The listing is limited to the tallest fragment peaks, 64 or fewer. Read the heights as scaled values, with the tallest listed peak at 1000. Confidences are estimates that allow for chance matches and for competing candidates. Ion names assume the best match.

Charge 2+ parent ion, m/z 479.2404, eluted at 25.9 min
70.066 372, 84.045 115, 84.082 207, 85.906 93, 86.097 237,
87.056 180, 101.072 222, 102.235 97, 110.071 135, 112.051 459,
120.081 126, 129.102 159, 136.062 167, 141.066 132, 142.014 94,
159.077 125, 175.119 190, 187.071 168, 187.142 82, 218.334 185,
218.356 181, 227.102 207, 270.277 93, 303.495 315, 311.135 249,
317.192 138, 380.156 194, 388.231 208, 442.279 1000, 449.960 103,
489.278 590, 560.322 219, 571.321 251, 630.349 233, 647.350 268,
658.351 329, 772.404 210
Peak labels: 84.05 [a1+], 101.07 [immonium Q], 175.12 [y1+], 311.14 [b3+], 317.19 [y3+], 380.16 [b4-H2O+], 388.23 [y4+], 489.28 [y5+], 560.32 [y6+], 647.35 [y7+]
Best match: [Gln->pyro-Glu]-QAQSATAAAR - almost certain
Matched intensity: 29%; Cleavages seen: 6 of 9; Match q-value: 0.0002; Precursor neutral mass: 956.466 Da; Stretches of unproven order: Q1-Q3

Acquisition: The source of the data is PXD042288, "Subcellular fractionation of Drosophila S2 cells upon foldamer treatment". Taxon: Drosophila melanogaster. Sample conditions: material: cultured cells; medium: Schneider's Drosophila medium; time: 48 h. The proteins were cleaved with trypsin. The instrument in this experiment was Q Exactive HF; ions were fragmented by HCD.